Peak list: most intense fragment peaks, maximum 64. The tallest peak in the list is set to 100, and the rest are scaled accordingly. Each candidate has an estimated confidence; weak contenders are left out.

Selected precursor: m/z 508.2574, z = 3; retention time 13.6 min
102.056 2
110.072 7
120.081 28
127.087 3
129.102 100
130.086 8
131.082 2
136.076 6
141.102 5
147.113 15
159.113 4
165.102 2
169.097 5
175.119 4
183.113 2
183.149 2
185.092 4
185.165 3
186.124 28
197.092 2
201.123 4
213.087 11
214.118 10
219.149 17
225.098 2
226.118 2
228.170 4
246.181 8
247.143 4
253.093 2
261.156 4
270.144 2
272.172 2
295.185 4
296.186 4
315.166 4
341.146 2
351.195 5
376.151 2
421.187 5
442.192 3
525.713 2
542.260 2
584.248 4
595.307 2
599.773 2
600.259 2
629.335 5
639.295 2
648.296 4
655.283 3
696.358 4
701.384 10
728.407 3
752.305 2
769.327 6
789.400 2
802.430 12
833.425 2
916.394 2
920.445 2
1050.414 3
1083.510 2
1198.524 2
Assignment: VKPDYSHTGYEVK (99%)
Chemical formula: C69H103N17O22; Share of listed intensity explained: 42%; Bond coverage: 9 of 12; Source protein: Uncharacterized protein (CHLRE_11g477100v5, A0A2K3D8F0); Protein positions: 366-378; Protein's organism: Chlamydomonas reinhardtii; Neutral mass: 1521.750 Da; Specificity: one end was not made by the enzyme; Order taken from the database: V1-K2, G9-E11
Peak identities: 147.113 = y1+ | 246.181 = y2+ | 595.307 = y5+ | 696.358 = y6+ | 833.425 = y7+ | 920.445 = y8+ | 1083.510 = y9+ | 542.260 = y9++ | 1198.524 = y10+ | 599.773 = y10++ | 648.296 = y11++ | 228.170 = b2+ | 639.295 = b11++ | 129.102 = y1-H2O+ | 130.086 = y1-NH3+ | 102.056 = Imm-E | 110.072 = Imm-H | 136.076 = Imm-Y

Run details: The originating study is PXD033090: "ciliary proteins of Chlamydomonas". The sample analysed here came from Chlamydomonas reinhardtii. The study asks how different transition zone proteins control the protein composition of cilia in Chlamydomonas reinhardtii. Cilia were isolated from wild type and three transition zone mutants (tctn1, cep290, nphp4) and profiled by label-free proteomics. Sample details: strain: 21gr (CC-1690, mt+); genotype: wild type; material: cilia. Cleavage enzyme: trypsin. Fragmentation: HCD; instrument: Q Exactive HF.